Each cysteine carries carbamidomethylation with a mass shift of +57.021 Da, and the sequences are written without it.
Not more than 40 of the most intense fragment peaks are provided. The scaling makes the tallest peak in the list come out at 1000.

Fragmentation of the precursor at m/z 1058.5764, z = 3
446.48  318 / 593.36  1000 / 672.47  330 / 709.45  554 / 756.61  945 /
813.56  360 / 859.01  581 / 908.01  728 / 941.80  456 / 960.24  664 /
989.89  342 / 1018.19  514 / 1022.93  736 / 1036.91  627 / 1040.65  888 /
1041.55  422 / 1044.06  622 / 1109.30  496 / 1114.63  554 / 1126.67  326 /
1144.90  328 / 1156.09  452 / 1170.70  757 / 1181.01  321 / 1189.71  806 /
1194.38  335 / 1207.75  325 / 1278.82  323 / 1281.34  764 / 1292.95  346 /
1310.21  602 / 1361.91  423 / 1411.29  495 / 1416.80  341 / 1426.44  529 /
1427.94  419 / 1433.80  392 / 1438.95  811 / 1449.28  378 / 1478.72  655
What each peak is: none
Proposed peptide: unassigned

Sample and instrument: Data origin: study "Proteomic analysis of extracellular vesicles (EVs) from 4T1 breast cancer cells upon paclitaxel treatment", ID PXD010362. Derived from Mus musculus. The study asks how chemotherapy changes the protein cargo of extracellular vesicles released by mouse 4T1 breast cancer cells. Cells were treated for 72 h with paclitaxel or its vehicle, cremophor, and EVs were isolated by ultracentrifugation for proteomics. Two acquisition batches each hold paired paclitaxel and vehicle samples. Which instrument? LTQ Orbitrap Elite. The fragment scans are low resolution (about ±0.5 m/z).